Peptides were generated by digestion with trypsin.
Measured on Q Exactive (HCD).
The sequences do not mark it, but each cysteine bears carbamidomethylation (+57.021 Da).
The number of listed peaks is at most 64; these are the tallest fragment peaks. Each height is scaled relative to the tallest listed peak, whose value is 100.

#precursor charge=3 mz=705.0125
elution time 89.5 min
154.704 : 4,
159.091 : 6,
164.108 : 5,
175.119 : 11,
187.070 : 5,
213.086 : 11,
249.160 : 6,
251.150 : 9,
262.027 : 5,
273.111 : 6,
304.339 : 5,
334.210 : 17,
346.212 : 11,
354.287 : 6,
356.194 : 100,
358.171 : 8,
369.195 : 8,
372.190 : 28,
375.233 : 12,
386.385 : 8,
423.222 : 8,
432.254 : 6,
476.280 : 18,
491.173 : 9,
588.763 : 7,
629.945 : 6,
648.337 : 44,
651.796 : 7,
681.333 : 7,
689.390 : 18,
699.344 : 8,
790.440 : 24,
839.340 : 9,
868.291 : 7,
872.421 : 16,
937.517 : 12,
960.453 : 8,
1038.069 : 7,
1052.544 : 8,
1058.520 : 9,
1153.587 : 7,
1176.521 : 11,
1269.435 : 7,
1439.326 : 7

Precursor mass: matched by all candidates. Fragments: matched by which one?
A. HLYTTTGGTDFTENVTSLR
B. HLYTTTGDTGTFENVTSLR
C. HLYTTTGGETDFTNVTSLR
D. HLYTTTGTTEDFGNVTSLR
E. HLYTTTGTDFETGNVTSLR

Choice C, HLYTTTGGETDFTNVTSLR.

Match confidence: 99%
Annotation: y1 (175.119), b2 (251.150), y3 (375.233), y4 (476.280), b11^2 (588.763), y6 (689.390), p-NH3^3 (699.344), y7 (790.440), y8 (937.517), b9 (960.453), y9 (1052.544), y10 (1153.587), b11 (1176.521)